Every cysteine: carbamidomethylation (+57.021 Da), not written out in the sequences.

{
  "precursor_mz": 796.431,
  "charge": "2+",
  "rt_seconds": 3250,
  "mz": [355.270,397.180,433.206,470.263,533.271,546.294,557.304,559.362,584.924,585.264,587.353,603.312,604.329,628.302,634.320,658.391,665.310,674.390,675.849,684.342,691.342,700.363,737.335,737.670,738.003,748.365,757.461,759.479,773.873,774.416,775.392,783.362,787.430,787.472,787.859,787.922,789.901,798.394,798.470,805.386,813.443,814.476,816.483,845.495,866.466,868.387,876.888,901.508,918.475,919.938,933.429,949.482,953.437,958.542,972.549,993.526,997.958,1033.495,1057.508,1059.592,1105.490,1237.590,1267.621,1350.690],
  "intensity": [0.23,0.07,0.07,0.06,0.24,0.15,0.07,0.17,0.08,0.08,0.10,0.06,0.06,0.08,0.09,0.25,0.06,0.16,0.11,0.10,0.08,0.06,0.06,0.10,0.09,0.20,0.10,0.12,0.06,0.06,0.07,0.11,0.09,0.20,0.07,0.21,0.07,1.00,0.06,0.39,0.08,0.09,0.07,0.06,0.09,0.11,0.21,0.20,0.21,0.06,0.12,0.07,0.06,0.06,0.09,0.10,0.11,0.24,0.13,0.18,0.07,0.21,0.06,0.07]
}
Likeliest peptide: KLIGFDIGGGTPSMAK 99%
Modified residues: none | Formula: C71H118N18O21S | Monoisotopic mass: 1590.8440 Da | Intensity explained: 43% | Order taken from the database: K1-L2, G4-F5, P12-K16
Matched peaks: {"y5": 533.271, "y6": 634.320, "y7": 691.342, "y8": 748.365, "y9": 805.386, "y10": 918.475, "y11": 1033.495, "y13": 1237.590, "y14": 1350.690, "y14++": 675.849, "b3": 355.270, "b5": 559.362, "b6": 674.390, "b7": 787.472, "b9": 901.508, "b10": 958.542, "b11": 1059.592, "a7": 759.479, "parent-H2O++": 787.430, "parent-NH3++": 787.922, "internal IGFD": 433.206}

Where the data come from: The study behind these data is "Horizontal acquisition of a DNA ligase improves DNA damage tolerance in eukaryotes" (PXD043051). Source species: Adineta vaga. Experimental condition: material: whole animal soluble protein extract. The digesting enzyme was trypsin. Acquired on timsTOF Pro.